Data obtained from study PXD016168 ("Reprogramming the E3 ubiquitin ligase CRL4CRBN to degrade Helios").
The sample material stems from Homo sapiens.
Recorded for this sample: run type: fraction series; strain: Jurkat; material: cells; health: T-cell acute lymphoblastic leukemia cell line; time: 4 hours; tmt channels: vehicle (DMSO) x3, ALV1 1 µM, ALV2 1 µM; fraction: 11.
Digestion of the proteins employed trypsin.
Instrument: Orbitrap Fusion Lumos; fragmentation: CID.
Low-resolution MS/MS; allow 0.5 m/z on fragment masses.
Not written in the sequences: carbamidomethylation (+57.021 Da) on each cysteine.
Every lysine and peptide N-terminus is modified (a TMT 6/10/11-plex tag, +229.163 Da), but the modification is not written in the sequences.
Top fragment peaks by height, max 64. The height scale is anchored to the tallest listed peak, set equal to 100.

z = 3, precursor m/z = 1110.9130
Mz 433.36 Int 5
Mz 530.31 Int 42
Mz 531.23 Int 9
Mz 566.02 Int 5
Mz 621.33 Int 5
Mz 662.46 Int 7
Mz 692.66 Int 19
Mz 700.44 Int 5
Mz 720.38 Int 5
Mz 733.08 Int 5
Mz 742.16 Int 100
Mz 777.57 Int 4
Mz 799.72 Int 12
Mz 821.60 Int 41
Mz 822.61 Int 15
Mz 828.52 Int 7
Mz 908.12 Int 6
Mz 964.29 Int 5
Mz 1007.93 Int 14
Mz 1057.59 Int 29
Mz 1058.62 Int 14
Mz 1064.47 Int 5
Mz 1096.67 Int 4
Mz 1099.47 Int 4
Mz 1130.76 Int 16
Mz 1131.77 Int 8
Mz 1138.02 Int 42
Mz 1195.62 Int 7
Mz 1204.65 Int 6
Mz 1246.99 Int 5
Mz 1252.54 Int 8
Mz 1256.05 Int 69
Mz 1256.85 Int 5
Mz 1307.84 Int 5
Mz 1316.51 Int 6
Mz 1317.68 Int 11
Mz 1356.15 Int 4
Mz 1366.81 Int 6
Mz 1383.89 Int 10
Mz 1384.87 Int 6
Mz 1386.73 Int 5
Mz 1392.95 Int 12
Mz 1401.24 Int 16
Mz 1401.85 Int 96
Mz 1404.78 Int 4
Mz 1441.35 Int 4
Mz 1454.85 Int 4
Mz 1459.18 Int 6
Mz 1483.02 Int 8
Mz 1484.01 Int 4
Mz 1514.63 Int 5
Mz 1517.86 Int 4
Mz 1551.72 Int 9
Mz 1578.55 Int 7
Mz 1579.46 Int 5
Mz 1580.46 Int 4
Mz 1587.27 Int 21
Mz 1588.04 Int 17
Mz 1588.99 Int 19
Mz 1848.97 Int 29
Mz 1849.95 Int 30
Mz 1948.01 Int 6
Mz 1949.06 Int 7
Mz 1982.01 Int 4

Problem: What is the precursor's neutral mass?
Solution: 3329.717 Da, calculated as (m/z − 1.00728) × 3.

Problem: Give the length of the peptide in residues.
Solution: Residue count: 27.

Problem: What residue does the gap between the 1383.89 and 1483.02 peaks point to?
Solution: Peak-to-peak difference 99.13; matches valine (V), residue mass 99.07.

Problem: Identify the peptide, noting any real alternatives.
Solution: GQDGLQNDFLSISEDVPRPPDTVSTGK, probability 99%

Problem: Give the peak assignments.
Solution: 742.16 y12(2+), 1256.05 b21(2+), 1138.02 y19(2+), 530.31 b3, 821.60 y6, 1849.95 b15 iso1, 1057.59 b8, 1848.97 b15, 692.66 y11(2+), 1130.76 y9, 1401.24 y24(2+), 822.61 y6 iso1, 1007.93 y17(2+), 1058.62 b8 iso1, 799.72 y13(2+), 1317.68 b10, 1383.89 y11, 531.23 b3 iso1, 1131.77 y9 iso1, 1483.02 y12, 828.52 b6, 1949.06 b16 iso1, 1384.87 y11 iso1, 1316.51 y22(2+), 1366.81 y11-17, 1204.65 b9, 1948.01 b16, 566.02 y9(2+), 433.36 y2, 720.38 y5, 1386.73 b11-18, 621.33 y4, 700.44 b5, 964.29 y16(2+), 1404.78 b11, 1484.01 y12 iso1, 1517.86 b12

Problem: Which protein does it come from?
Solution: Pseudouridylate synthase 7 homolog (PUS7, Q96PZ0), residues 43 to 69.